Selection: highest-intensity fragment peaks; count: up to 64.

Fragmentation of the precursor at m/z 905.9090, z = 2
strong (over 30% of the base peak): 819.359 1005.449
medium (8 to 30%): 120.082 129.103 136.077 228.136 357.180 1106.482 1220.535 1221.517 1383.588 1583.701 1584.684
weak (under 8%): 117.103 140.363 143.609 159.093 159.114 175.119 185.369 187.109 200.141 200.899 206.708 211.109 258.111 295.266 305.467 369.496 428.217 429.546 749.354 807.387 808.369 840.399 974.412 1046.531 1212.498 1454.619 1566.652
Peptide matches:
  VQEAYNTWPSC(+57.02)WGGR, near certain
Modified residues: carbamidomethylation on C11
Calculated mass: 1809.7893 Da
Mass error: +7.8 ppm
Share of listed intensity explained: 68%
Bonds covered: 8 of 14
Protein: 3'-5' exoribonuclease HELZ2 (HELZ2, Q9BYK8)
Stretches of unproven order: V1-Q2, P9-G14
Fragment ions: 175.119 y(1), 819.359 y(7), 1005.449 y(8), 1106.482 y(9), 1220.535 y(10), 1383.588 y(11), 1454.619 y(12), 228.136 b(2), 357.180 b(3), 428.217 b(4), 1566.652 y(13)-NH3, 211.109 b(2)-NH3, 200.141 a(2), 258.111 internal QE, 136.077 immonium Y, 159.093 immonium W

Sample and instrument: Derived from Homo sapiens. Experimental condition: material: cell line. Proteolysis: trypsin. The peptide ions were fragmented by HCD.